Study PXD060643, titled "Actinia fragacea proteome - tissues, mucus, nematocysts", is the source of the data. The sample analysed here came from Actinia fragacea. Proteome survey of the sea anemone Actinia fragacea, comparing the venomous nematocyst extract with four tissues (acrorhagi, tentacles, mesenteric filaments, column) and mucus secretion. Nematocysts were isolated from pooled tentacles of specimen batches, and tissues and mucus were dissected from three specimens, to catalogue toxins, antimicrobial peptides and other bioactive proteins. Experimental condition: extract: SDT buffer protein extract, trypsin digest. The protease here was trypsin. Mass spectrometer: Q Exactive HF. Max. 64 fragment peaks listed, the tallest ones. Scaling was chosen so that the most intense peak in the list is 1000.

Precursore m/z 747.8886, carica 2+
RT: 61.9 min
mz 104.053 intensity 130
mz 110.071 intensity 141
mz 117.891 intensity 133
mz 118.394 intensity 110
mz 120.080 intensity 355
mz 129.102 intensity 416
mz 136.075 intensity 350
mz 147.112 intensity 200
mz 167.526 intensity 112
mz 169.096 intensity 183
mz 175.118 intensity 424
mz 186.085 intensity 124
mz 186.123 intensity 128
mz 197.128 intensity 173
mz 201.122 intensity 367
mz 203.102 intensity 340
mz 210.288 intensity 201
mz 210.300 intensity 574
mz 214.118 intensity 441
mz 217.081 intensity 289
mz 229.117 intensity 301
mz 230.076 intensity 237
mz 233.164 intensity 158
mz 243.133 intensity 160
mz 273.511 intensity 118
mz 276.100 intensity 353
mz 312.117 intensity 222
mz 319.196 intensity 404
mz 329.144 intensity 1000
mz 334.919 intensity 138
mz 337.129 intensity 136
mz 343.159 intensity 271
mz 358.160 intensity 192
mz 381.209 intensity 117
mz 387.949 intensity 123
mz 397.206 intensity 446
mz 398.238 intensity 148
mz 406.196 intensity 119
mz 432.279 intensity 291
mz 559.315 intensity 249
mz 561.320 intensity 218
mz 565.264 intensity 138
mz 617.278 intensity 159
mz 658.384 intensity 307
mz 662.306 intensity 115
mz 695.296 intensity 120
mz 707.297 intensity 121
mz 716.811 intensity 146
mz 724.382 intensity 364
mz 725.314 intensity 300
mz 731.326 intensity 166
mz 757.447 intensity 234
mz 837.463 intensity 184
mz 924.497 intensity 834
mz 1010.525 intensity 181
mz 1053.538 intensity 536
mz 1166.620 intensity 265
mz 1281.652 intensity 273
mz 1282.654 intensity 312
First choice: VNDLESLYEITAK (very strong)
Elemental formula: C66H107N15O24
Precursor error: +0.9 ppm
Explained intensity: 48%
Cleavages seen: 10 of 12
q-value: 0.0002
Residues the ladder does not order: V1-N2, T11-A12
Interpreted peaks: 129.102 = y1-H2O+, 136.075 = immonium Y, 147.112 = y1+, 186.123 = a2+, 201.122 = y2-NH3+, 214.118 = b2+, 312.117 = b3-NH3+, 319.196 = y3+, 329.144 = b3+, 343.159 = internal-NDL, 358.160 = internal-DLE, 406.196 = internal-LYE, 432.279 = y4+, 561.320 = y5+, 724.382 = y6+, 837.463 = y7+, 924.497 = y8+, 1053.538 = y9+, 1166.620 = y10+, 1281.652 = y11+, 1282.654 = y11+ M+1